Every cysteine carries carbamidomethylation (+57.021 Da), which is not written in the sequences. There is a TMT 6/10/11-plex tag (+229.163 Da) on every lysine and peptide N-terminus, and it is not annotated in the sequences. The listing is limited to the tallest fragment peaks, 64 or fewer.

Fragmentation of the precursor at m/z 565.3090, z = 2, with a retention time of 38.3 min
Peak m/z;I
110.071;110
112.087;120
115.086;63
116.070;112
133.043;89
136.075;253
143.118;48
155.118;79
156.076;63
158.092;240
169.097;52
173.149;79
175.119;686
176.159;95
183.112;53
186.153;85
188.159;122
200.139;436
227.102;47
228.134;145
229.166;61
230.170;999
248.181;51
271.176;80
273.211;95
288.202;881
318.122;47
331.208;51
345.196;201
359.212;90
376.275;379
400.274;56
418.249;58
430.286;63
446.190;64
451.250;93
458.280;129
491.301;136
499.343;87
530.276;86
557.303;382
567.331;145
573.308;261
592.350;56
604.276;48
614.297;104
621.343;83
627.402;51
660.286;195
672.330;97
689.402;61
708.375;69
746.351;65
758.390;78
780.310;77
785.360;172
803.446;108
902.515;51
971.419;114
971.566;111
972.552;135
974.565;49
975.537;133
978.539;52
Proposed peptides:
- EVDPQ[+0.9840]GVR (very likely)
Modifications: deamidation on Q5
Molecular formula: C45[13C]4H81N12[15N]O17
Calculated mass: 1128.5978 Da
Precursor mass error: +5.0 ppm
Share of listed intensity explained: 33%
Bond coverage: 5 of 7
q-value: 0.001
Explained peaks:
- 112.087: imm(R-NH3)
- 158.092: y1-NH3
- 175.119: y1
- 230.170: cleaved tag
- 331.208: y3
- 359.212: b1
- 430.286: a2
- 458.280: b2
- 557.303: y5
- 573.308: b3
- 672.330: y6

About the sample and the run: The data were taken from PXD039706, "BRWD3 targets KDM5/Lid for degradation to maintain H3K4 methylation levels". Organism: Drosophila melanogaster. Sample conditions: material: embryos; time: 18-24 h after egg laying; extract: anti-HA immunoprecipitation; mixed conditions: BRWD3-HA IP and Oregon-R control IP, 3 replicates each. The digesting enzyme was trypsin. Data were collected with HCD fragmentation on Orbitrap Fusion.